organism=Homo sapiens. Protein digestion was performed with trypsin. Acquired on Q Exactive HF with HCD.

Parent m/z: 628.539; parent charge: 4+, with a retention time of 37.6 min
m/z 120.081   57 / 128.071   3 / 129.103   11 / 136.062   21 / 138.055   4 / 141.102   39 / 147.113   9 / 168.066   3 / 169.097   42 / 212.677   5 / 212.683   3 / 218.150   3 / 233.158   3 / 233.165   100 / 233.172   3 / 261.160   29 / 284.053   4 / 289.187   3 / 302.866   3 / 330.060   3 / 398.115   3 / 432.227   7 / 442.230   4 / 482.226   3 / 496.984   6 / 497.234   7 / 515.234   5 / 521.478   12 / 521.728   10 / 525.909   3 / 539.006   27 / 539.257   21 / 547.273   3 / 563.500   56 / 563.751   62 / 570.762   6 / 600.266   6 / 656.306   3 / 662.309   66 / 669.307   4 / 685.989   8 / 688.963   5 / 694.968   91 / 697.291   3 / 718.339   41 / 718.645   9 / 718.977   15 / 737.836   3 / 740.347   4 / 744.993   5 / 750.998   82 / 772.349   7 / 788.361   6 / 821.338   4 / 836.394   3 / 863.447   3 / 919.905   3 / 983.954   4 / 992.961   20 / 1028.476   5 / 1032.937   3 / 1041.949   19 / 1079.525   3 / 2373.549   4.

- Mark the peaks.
  120.081 [Imm-F] | 129.103 [y1-H2O] | 141.102 [internal PA-CO] | 147.113 [y1] | 169.097 [internal PA] | 218.150 [y2] | 233.165 [a2] | 261.160 [b2] | 289.187 [y3] | 432.227 [y8^2+] | 442.230 [internal PSEK] | 482.226 [internal PAPSE] | 547.273 [y5] | 563.500 [y20^4+] | 563.751 [y20^4+ M+1] | 600.266 [y21^4+] | 669.307 [y12^2+] | 694.968 [y18^3+] | 718.645 [y19^3+] | 718.977 [y19^3+ M+1] | 737.836 [y13^2+] | 750.998 [y20^3+] | 772.349 [y14-H3PO4^2+] | 821.338 [y14^2+] | 836.394 [y15-H3PO4^2+] | 863.447 [y8] | 992.961 [y18-H3PO4^2+] | 1028.476 [y19-H3PO4^2+] | 1032.937 [y18-H2O^2+] | 1041.949 [y18^2+] | 1079.525 [y10]

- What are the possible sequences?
  LFPAPSEKS[Phospho]HEETDSTKEEAAK
Estimated confidence: very high
Other candidates: none close